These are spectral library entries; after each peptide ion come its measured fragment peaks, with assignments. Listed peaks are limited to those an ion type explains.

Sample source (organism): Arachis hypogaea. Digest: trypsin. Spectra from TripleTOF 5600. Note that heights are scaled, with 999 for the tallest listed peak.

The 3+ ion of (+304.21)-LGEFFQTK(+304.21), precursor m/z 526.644
	390.299 Th, 114 (a1)
	418.293 Th, 999 (b1)
	451.316 Th, 686 (y1)
	475.315 Th, 359 (b2)
	552.361 Th, 541 (y2)
	576.365 Th, 267 (a3)
	604.363 Th, 829 (b3)
	662.413 Th, 83 (y3-H2O)
	663.401 Th, 105 (y3-NH3)
	680.427 Th, 89 (y3)
	751.423 Th, 430 (b4)
	898.508 Th, 129 (b5)
P(correct): 99%

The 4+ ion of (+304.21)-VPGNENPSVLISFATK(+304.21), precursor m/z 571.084
	376.282 Th, 78 (a1)
	404.277 Th, 999 (b1)
	451.317 Th, 580 (y1)
	552.370 Th, 293 (y2)
	558.364 Th, 57 (b3)
	605.387 Th, 57 (y3-H2O)
	623.413 Th, 169 (y3)
	672.411 Th, 67 (b4)
	801.436 Th, 78 (b5)
	839.498 Th, 112 (y5-H2O)
	857.526 Th, 78 (y5)
	898.467 Th, 55 (b6-NH3)
	915.501 Th, 73 (b6)
	1081.578 Th, 85 (b8-H2O)
P(correct): 99%

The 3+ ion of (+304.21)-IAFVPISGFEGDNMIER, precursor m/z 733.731
	175.117 Th, 736 (y1)
	304.158 Th, 417 (y2)
	305.214 Th, 438 (cleaved tag)
	418.298 Th, 970 (b1)
	489.340 Th, 999 (b2)
	608.406 Th, 341 (a3)
	636.398 Th, 466 (b3)
	662.337 Th, 469 (y5)
	707.472 Th, 160 (a4)
	735.466 Th, 512 (b4)
	834.386 Th, 468 (y7)
	1254.526 Th, 175 (y11)
P(correct): 99%

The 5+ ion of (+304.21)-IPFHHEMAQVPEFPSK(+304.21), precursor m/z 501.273
	382.187 Th, 117 (PFH internal)
	418.291 Th, 999 (b1)
	451.314 Th, 510 (y1)
	519.243 Th, 72 (PFHH internal)
	520.337 Th, 83 (y2-H2O)
	533.289 Th, 188 (b6²⁺)
	538.356 Th, 332 (y2)
	635.403 Th, 166 (y3)
	662.419 Th, 149 (b3)
	771.481 Th, 93 (a4)
	799.474 Th, 230 (b4)
	1196.621 Th, 224 (b7)
	1267.634 Th, 158 (b8)
P(correct): 99%

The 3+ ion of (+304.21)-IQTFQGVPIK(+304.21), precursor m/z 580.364
	305.208 Th, 247 (cleaved tag)
	418.292 Th, 329 (b1)
	451.319 Th, 999 (y1)
	546.351 Th, 163 (b2)
	547.370 Th, 88 (y2-NH3)
	564.394 Th, 169 (y2)
	629.385 Th, 93 (b3-H2O)
	647.413 Th, 220 (b3)
	661.450 Th, 135 (y3)
	776.456 Th, 69 (b4-H2O)
	794.474 Th, 79 (b4)
	922.540 Th, 70 (b5)
	979.536 Th, 132 (b6)
P(correct): 99%

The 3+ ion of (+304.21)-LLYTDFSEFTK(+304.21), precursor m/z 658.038
	136.073 Th, 336 (immonium Y)
	249.126 Th, 87 (FT internal)
	380.146 Th, 87 (YTD internal)
	418.299 Th, 721 (b1)
	451.316 Th, 999 (y1)
	531.382 Th, 705 (b2)
	552.368 Th, 820 (y2)
	666.451 Th, 88 (a3)
	699.438 Th, 281 (y3)
	777.483 Th, 380 (b4-H2O)
	795.493 Th, 126 (b4)
	828.464 Th, 87 (y4)
	892.509 Th, 110 (b5-H2O)
	898.485 Th, 74 (y5-NH3)
	910.514 Th, 499 (b5)
	915.500 Th, 122 (y5)
	1144.605 Th, 100 (b7)
	1177.626 Th, 81 (y7)
	1273.669 Th, 105 (b8)
P(correct): 99%